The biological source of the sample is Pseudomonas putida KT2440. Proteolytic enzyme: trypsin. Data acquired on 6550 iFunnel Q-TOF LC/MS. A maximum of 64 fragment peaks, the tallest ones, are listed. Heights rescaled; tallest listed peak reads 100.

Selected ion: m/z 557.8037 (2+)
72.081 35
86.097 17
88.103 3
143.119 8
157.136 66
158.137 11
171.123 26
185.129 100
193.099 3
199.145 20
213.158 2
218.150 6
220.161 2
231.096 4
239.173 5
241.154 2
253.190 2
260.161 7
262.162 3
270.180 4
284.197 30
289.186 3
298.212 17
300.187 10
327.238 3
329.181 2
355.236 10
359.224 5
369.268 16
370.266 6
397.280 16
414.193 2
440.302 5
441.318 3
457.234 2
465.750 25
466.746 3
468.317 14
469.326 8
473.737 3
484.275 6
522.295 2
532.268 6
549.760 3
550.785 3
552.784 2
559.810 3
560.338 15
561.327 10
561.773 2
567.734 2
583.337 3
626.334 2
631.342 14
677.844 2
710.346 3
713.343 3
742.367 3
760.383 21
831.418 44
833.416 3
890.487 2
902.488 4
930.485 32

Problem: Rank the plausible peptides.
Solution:
1) AIVAEVNEAAK	high

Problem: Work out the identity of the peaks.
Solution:
72.081,imm(V)
86.097,imm(L/I)
157.136,a2
158.137,a2+i
185.129,b2
213.158,IV internal
218.150,y2
284.197,b3
289.186,y3
327.238,a4
355.236,b4
457.234,y9-NH3(2+)
465.750,y9(2+)
484.275,b5
522.295,y10(2+)
532.268,y5
583.337,b6
631.342,y6
742.367,y7-H2O
760.383,y7
831.418,y8
930.485,y9

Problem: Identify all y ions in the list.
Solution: y2, y3, y5, y6, y7, y8, y9 and y10.

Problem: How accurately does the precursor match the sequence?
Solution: A theoretical m/z of 557.8088 puts the error at -9.1 ppm.

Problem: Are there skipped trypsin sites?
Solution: The peptide contains none.

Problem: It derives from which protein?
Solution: Large ribosomal subunit protein uL10 (rplJ, Q88QP3), residues 10 to 20.